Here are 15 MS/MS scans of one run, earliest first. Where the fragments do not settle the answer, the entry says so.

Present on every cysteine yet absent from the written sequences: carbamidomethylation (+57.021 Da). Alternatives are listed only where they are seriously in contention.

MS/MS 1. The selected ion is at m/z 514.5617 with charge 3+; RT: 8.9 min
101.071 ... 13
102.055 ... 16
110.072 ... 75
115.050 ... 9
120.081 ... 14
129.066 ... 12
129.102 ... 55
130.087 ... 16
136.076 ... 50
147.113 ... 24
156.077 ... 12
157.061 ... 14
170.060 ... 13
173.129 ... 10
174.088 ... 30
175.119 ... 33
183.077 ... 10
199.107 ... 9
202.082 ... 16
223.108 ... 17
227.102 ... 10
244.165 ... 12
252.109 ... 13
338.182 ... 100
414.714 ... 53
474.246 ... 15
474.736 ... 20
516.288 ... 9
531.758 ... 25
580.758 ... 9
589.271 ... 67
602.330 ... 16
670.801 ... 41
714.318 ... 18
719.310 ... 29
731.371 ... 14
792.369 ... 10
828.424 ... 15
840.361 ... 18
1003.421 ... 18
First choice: NSYNDRPQGGN[+0.9840]YR (fairly confident, 85%); else NSYN[+0.9840]DRPQGGNYR (doubtful, 10%)
Same sequence; the site is what is uncertain.
PTMs: deamidation on N11
Elemental formula: C63H92N22O24
Backbone bonds with an ion: 7 of 12
Neutral mass: 1540.663 Da
Stretches of unproven order: N4-D5, P7-N11
Marked peaks, assuming the first:
- 175.119: y1
- 338.182: y2
- 792.369: y7
- 474.736: y8++
- 589.271: y10++
- 670.801: y11++
- 714.318: y12++
- 202.082: b2
- 580.758: y10-NH3++
- 174.088: a2
- 115.050: GG internal
- 101.071: Q immonium
- 136.076: Y immonium

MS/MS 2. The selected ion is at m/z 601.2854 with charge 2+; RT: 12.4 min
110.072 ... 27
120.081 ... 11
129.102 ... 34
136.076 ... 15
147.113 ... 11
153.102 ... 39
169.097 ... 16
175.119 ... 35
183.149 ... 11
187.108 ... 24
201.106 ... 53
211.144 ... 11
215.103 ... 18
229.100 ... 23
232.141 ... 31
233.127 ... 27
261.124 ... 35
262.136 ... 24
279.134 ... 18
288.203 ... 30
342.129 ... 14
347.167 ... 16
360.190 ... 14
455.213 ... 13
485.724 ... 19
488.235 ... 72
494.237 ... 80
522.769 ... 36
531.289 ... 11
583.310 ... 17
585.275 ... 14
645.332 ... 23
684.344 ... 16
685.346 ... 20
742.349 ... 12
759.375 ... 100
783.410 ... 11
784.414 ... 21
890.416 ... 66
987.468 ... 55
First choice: VDPMNNNEIR (confident, 99%)
PTMs: none
Elemental formula: C48H80N16O18S
Backbone bonds with an ion: 7 of 9
Neutral mass: 1200.556 Da
Stretches of unproven order: V1-D2, N7-E8
Marked peaks:
- 175.119: y1
- 288.203: y2
- 531.289: y4
- 645.332: y5
- 759.375: y6
- 890.416: y7
- 987.468: y8
- 494.237: y8++
- 215.103: b2
- 742.349: y6-NH3
- 485.724: y8-NH3++
- 187.108: a2
- 201.106: PM-CO internal
- 229.100: PM internal

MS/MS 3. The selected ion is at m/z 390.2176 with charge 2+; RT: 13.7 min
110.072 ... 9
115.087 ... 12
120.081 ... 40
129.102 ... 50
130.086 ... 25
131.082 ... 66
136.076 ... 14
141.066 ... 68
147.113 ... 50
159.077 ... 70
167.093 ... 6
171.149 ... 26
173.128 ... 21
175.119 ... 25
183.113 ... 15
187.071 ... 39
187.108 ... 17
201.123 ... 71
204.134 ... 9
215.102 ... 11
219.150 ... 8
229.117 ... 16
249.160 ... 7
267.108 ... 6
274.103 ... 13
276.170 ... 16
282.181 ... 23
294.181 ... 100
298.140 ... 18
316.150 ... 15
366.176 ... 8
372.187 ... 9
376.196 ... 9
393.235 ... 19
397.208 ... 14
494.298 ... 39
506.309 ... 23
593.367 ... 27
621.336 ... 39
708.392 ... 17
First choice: ADVTVFK (confident, 99%)
PTMs: none
Elemental formula: C36H58N8O11
Backbone bonds with an ion: 5 of 6
Neutral mass: 778.421 Da
Stretches of unproven order: T4-V5
Marked peaks:
- 147.113: y1
- 294.181: y2
- 494.298: y4
- 593.367: y5
- 708.392: y6
- 187.071: b2
- 129.102: y1-H2O
- 130.086: y1-NH3
- 276.170: y2-H2O
- 159.077: a2
- 298.140: DVT-H2O internal
- 316.150: DVT internal
- 120.081: F immonium

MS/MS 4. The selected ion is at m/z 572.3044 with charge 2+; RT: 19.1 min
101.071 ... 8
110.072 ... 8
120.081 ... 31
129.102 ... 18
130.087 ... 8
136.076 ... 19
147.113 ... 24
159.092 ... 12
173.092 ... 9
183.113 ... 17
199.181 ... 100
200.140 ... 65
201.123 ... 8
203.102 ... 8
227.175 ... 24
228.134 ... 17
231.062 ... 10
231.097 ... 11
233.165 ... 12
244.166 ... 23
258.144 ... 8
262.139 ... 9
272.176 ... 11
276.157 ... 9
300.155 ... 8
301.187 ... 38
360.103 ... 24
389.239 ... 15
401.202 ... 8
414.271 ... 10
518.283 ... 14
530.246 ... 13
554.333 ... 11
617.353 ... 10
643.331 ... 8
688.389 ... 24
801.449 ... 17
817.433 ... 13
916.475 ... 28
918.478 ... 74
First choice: NLDGLQQLDK (leaning, 80%)
Neutral mass: 1142.594 Da
Marked peaks:
- 147.113: y1
- 262.139: y2
- 801.449: y7
- 916.475: y8
- 228.134: b2
- 129.102: y1-H2O
- 130.087: y1-NH3
- 200.140: a2
- 101.071: Q immonium

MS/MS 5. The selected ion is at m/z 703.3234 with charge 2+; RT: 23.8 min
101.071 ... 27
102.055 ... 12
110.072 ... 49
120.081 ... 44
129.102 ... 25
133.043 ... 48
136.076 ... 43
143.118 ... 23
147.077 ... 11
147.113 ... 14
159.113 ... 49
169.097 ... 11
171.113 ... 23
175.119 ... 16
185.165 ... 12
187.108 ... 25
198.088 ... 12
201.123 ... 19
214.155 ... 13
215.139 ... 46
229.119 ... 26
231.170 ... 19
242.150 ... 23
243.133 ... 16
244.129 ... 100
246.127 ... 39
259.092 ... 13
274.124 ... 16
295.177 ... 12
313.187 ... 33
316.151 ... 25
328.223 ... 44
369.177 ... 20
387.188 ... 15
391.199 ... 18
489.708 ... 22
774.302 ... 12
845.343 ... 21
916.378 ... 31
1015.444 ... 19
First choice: YDTHEQAAVCIV (fairly confident, 85%)
PTMs: only the fixed ones
Elemental formula: C60H92N16O21S
Backbone bonds with an ion: 5 of 11
Neutral mass: 1404.632 Da
Stretches of unproven order: Y1-Q6, I11-V12
Marked peaks:
- 231.170: y2
- 391.199: y3
- 774.302: b6
- 845.343: b7
- 916.378: b8
- 1015.444: b9
- 242.150: AAV internal
- 101.071: Q immonium
- 102.055: E immonium
- 110.072: H immonium
- 133.043: C(cam) immonium
- 136.076: Y immonium

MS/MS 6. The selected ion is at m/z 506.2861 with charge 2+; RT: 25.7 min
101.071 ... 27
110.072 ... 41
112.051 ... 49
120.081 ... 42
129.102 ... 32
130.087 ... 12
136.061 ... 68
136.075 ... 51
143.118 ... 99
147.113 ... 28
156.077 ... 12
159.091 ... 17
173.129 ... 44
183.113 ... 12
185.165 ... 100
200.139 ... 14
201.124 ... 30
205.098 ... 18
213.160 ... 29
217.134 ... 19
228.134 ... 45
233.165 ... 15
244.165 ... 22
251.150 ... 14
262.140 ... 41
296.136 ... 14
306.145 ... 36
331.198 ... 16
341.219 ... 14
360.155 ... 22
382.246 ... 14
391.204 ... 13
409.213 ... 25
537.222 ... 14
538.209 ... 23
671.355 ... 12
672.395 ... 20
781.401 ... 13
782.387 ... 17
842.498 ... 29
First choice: IVQMGTHIL (tentative, 40%)
Neutral mass: 1010.558 Da
Marked peaks:
- 382.246: y3
- 671.355: y6
- 213.160: b2
- 341.219: b3
- 781.401: y7-H2O
- 782.387: y7-NH3
- 391.204: y7-H2O++
- 185.165: a2
- 296.136: GTH internal
- 101.071: Q immonium
- 110.072: H immonium

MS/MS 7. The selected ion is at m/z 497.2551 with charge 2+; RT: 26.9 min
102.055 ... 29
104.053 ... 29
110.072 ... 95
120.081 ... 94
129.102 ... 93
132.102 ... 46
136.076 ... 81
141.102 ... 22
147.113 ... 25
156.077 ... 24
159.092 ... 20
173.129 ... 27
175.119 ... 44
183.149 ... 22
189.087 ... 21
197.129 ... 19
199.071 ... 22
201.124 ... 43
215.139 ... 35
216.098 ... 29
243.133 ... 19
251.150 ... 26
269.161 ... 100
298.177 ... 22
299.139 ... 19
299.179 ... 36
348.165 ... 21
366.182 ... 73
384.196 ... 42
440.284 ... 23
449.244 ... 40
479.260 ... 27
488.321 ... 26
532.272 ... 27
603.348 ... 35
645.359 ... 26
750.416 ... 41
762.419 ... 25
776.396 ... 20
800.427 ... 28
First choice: NEFDLISR (fairly confident, 85%)
PTMs: none
Elemental formula: C43H68N12O15
Backbone bonds with an ion: 4 of 7
Neutral mass: 992.496 Da
Stretches of unproven order: N1-E2, L5-S7
Marked peaks:
- 175.119: y1
- 488.321: y4
- 603.348: y5
- 750.416: y6
- 216.098: a2
- 102.055: E immonium
- 120.081: F immonium

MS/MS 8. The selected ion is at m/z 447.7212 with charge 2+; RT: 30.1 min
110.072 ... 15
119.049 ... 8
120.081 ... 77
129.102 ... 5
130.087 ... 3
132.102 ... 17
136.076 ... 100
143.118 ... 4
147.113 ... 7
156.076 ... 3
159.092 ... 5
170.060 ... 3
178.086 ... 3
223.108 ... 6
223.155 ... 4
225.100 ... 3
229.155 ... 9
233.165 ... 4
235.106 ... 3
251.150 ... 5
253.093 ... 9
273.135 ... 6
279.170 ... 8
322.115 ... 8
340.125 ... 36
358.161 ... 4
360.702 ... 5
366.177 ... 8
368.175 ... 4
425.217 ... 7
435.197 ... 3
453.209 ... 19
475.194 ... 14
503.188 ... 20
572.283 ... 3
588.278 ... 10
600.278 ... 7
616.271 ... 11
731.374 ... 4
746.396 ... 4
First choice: YSDHIFL (fairly confident, 90%)
PTMs: none
Elemental formula: C43H59N9O12
Backbone bonds with an ion: 4 of 6
Neutral mass: 893.428 Da
Stretches of unproven order: S2-H4
Marked peaks:
- 132.102: y1
- 279.170: y2
- 731.374: y6
- 503.188: b4
- 616.271: b5
- 223.108: a2
- 475.194: a4
- 588.278: a5
- 223.155: HI-CO internal
- 225.100: DH-CO internal
- 251.150: HI internal
- 253.093: DH internal
- 322.115: SDH-H2O internal
- 340.125: SDH internal
- 366.177: DHI internal
- 453.209: SDHI internal
- 110.072: H immonium
- 120.081: F immonium
- 136.076: Y immonium

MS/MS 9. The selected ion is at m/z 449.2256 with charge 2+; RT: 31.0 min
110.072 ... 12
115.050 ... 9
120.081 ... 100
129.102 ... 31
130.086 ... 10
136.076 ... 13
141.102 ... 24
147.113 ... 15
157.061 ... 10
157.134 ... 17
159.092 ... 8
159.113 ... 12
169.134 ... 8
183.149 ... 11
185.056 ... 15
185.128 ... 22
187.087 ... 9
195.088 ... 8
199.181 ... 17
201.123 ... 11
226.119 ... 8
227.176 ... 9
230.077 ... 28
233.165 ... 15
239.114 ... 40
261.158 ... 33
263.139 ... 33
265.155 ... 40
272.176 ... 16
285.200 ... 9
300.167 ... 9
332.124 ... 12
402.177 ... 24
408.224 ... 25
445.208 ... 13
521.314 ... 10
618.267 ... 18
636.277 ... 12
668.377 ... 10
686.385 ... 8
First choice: NN[+0.9840]FLFNK (leaning, 75%); else N[+0.9840]NFLFNK (doubtful, 20%)
Same sequence; the site is what is uncertain.
Neutral mass: 896.437 Da
Marked peaks, assuming the first:
- 147.113: y1
- 261.158: y2
- 408.224: y3
- 521.314: y4
- 668.377: y5
- 230.077: b2
- 129.102: y1-H2O
- 130.086: y1-NH3
- 120.081: F immonium

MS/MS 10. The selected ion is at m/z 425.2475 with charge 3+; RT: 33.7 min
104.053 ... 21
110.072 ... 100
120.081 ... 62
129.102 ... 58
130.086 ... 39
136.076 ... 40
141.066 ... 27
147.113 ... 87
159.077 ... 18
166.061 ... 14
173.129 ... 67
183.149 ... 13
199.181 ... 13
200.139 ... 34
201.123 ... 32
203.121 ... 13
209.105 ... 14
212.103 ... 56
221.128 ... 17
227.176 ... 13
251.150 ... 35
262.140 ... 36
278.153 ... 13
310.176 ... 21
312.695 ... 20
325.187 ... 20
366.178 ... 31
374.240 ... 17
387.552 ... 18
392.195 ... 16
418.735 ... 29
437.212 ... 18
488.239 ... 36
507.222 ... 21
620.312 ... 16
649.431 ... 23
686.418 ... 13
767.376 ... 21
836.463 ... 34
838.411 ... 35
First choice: LPNLPDLHLNK (confident, 99%)
PTMs: none
Elemental formula: C58H96N16O16
Backbone bonds with an ion: 6 of 10
Neutral mass: 1272.721 Da
Stretches of unproven order: P2-N3, P5-D6, L7-H8, L9-N10
Marked peaks:
- 147.113: y1
- 374.240: y3
- 312.695: y5++
- 836.463: y7
- 418.735: y7++
- 387.552: y10+++
- 325.187: b3
- 129.102: y1-H2O
- 130.086: y1-NH3
- 183.149: a2
- 366.178: DLH internal
- 110.072: H immonium

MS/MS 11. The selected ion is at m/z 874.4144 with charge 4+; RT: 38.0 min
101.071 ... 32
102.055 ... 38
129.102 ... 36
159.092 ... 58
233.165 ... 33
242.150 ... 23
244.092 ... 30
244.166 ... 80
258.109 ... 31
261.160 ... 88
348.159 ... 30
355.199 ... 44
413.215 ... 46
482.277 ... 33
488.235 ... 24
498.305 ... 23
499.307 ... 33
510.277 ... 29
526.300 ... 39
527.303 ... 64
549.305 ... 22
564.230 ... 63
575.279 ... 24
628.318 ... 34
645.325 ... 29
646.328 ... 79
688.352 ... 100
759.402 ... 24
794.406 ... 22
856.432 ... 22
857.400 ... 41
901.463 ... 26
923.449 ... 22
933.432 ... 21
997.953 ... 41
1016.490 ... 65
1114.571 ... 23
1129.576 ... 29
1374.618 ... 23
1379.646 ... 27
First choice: IIEHSDVENENVKDNEELQEIDNVSLDEPK with an M+1 precursor (leaning, 70%); else IIEHSDVENENVKDNEELQ[+0.9840]EIDNVSLDEPK (doubtful, 20%)
The extra dalton could be deamidation or an isotope peak.
Neutral mass: 3493.628 Da (M+1 peak)
Marked peaks, assuming the first:
- 244.166: y2
- 488.235: y4
- 688.352: y6
- 901.463: y8
- 1016.490: y9
- 1129.576: y10
- 794.406: b7
- 923.449: b8
- 1379.646: b12
- 933.432: b16++
- 997.953: b17++
- 129.102: y1-H2O
- 355.199: y3-H2O
- 101.071: Q immonium
- 102.055: E immonium

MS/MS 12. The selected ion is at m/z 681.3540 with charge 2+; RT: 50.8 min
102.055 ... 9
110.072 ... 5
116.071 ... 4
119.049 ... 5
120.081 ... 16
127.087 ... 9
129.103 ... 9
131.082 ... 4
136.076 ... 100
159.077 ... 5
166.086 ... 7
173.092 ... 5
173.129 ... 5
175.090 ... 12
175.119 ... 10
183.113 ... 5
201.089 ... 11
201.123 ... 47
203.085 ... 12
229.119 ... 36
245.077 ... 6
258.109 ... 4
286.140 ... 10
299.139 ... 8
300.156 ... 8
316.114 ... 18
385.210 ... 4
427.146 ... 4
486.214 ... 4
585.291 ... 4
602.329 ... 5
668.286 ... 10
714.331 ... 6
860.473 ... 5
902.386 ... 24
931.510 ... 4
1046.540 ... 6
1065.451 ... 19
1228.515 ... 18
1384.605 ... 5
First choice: AMIDAGALEEITK (fairly confident, 85%)
PTMs: none
Elemental formula: C58H100N14O21S
Backbone bonds with an ion: 4 of 12
Neutral mass: 1360.693 Da
Stretches of unproven order: A1-M2, G6-K13
Marked peaks:
- 860.473: y8
- 931.510: y9
- 1046.540: y10
- 203.085: b2
- 129.103: y1-H2O
- 175.090: a2
- 102.055: E immonium

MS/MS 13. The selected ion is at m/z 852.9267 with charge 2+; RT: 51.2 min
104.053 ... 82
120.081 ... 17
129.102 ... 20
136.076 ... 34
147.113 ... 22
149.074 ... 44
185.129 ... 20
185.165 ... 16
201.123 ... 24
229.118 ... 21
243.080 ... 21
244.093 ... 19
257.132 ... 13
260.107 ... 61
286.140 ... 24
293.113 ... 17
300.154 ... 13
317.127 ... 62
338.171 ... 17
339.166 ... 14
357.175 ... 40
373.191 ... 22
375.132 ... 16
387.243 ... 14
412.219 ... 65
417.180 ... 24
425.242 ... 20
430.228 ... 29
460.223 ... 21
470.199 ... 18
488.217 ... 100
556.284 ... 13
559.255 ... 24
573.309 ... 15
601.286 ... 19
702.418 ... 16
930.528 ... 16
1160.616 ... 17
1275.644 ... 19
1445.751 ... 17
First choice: MQGLDTEDLTNQLVK (confident, 99%)
PTMs: none
Elemental formula: C71H121N19O27S
Backbone bonds with an ion: 7 of 14
Neutral mass: 1703.839 Da
Stretches of unproven order: M1-Q2, T6-E7, D8-L9, T10-V14
Marked peaks:
- 147.113: y1
- 702.418: y6
- 930.528: y8
- 1160.616: y10
- 1275.644: y11
- 1445.751: y13
- 260.107: b2
- 317.127: b3
- 129.102: y1-H2O
- 243.080: b2-NH3
- 286.140: GLD internal
- 104.053: M immonium

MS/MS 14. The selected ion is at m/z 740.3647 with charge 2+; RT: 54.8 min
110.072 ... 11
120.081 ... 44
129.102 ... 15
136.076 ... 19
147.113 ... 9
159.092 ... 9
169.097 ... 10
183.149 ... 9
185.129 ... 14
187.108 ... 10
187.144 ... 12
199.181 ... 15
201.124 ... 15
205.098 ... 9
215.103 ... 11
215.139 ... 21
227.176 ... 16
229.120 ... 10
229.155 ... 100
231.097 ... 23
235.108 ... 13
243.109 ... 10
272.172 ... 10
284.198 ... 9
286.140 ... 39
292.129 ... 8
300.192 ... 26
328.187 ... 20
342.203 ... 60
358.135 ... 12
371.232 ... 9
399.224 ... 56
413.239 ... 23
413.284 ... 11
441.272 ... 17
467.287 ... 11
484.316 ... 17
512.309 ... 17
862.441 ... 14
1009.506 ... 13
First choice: NQDLFSFDLQPR (leaning, 70%)
Neutral mass: 1478.715 Da
Marked peaks:
- 272.172: y2
- 862.441: y7
- 1009.506: y8
- 243.109: b2
- 358.135: b3
- 120.081: F immonium

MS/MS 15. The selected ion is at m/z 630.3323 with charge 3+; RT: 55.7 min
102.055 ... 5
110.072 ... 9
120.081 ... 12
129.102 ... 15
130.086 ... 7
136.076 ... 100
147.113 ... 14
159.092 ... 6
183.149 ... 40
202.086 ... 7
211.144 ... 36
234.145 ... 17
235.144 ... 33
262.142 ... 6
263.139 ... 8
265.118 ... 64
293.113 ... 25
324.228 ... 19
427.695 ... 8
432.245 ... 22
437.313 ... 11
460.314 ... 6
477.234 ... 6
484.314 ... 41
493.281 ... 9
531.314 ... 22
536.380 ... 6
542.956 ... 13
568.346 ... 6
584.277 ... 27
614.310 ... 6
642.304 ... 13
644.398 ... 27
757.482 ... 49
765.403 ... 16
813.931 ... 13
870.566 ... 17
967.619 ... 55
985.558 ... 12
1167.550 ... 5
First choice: VYPPYFHPDVVDLLSK (fairly confident, 90%)
PTMs: none
Elemental formula: C92H133N19O24
Backbone bonds with an ion: 6 of 15
Neutral mass: 1887.975 Da
Stretches of unproven order: V1-Y2, P4-H7, P8-D12
Marked peaks:
- 147.113: y1
- 234.145: y2
- 460.314: y4
- 985.558: y9
- 493.281: y9++
- 765.403: y13++
- 813.931: y14++
- 542.956: y14+++
- 263.139: b2
- 129.102: y1-H2O
- 130.086: y1-NH3
- 235.144: a2
- 642.304: PPYFH internal
- 110.072: H immonium
- 120.081: F immonium
- 136.076: Y immonium

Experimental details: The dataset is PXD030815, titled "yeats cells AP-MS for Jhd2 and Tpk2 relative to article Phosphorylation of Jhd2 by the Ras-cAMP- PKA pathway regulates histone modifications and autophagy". The specimen is from Saccharomyces cerevisiae. Yeast grown in YPD to OD600 1.0; bead-beater lysis; anti-FLAG or IgG bead pull-down of tagged bait; on-bead reduction, alkylation, trypsin digestion; C18 desalting; nanoLC (PepMap C18, 70 min gradient) on Q Exactive HF, DDA; Proteome Discoverer search with phosphosites. Conditions of this sample: material: affinity-purified protein complexes from cell lysate; medium: YPD rich medium; time: grown to OD600 1.0; extract: anti-FLAG or IgG bead affinity purification, on-bead trypsin digest. Digestion: trypsin. The spectra come from Q Exactive HF, and fragmentation was by HCD.